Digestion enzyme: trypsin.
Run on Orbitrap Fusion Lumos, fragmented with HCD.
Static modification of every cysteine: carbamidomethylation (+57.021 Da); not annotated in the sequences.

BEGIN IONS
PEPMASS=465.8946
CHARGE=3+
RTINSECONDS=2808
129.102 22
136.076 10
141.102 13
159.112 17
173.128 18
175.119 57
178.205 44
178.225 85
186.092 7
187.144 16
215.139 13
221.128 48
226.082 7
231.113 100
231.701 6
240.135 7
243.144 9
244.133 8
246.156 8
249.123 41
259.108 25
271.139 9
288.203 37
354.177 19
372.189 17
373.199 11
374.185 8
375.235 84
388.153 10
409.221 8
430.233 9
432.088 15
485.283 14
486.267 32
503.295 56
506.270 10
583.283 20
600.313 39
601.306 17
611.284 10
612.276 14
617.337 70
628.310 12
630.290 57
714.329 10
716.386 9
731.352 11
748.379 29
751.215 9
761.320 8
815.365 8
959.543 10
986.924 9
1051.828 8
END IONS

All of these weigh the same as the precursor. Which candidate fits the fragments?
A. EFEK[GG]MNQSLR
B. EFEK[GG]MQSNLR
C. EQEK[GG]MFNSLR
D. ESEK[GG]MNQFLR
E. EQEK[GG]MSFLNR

Chosen: A (EFEK[GG]MNQSLR).

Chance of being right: 0.99
Fragment matches: 175.119: y1 | 243.144: y4-18(2+) | 249.123: a2 | 259.108: b2-18 | 288.203: y2 | 354.177: internal EK[GG]-18 | 372.189: internal EK[GG] | 374.185: internal K[GG]M | 375.235: y3 | 388.153: b3-18 | 485.283: y4-18 | 486.267: y4-17 | 503.295: y4 | 600.313: y5-17 | 611.284: b9(2+) | 617.337: y5 | 630.290: b4-18 | 731.352: y6-17 | 748.379: y6